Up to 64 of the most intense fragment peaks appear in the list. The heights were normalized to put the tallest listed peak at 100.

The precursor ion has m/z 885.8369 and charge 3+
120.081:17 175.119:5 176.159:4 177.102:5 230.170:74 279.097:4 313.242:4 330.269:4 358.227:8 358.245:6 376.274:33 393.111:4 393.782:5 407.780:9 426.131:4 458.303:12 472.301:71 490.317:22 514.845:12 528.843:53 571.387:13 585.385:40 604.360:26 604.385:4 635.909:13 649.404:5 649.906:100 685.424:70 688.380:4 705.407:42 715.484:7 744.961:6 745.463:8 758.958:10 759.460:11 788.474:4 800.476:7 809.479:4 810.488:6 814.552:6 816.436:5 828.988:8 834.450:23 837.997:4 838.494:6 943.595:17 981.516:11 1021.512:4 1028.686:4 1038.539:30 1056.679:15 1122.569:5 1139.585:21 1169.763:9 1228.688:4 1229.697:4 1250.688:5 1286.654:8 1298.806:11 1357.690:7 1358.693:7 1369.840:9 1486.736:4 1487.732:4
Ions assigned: b7^2 649.906, tag ion 230.170, b4^2 472.301, b8^2 685.424, b5^2 528.843, y4 705.407, b6^2 585.385, y1 376.274, y7 1038.539, y3 604.360, y5 834.450, y2 490.317, y8 1139.585, Imm-F 120.081, b4 943.595, b5 1056.679, b7 1298.806, b9^2 isotope 759.460, y6 981.516, b9^2 758.958, b8 1369.840, b3^2 407.780, b6 1169.763, y9 1286.654, b1 358.227, b11-18^2 828.988, b2 715.484, y10 isotope 1358.693, b10-18^2 800.476, y10 1357.690, b2^2 358.245, b3 814.552, b11^2 isotope 838.494, y5-18 816.436, y8-17 1122.569, b11^2 837.997, y7-17 1021.512, y11 isotope 1487.732, y4-17 688.380, a5 1028.686, y11 1486.736, b10^2 809.479
Assignment: (+229.16)-QK(+229.16)VELLEAFTGFETNNK(+229.16)
ID confidence: 99%
Mods: a TMT 6/10/11-plex tag on the N-terminus, a TMT 6/10/11-plex tag on K2 and a TMT 6/10/11-plex tag on K17 | Molecular formula: C112[13C]12H198N25[15N]3O35 | Intensity explained: 86% | Cleavages seen: 16 of 16 | Protein match: Phospholipid scramblase (scramb1, Q9VT88) | Measured neutral mass: 2654.489 Da | Order not shown by the fragments: none

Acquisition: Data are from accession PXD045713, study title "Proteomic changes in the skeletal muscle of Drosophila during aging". The sample analysed here came from Drosophila melanogaster. Recorded for this sample: run type: fraction series; strain: w1118; material: thorax (skeletal muscle), male; mixed conditions: age 1 week and 8 weeks; fraction: 4. The enzyme used for digestion was trypsin. Acquisition: HCD on Orbitrap Fusion.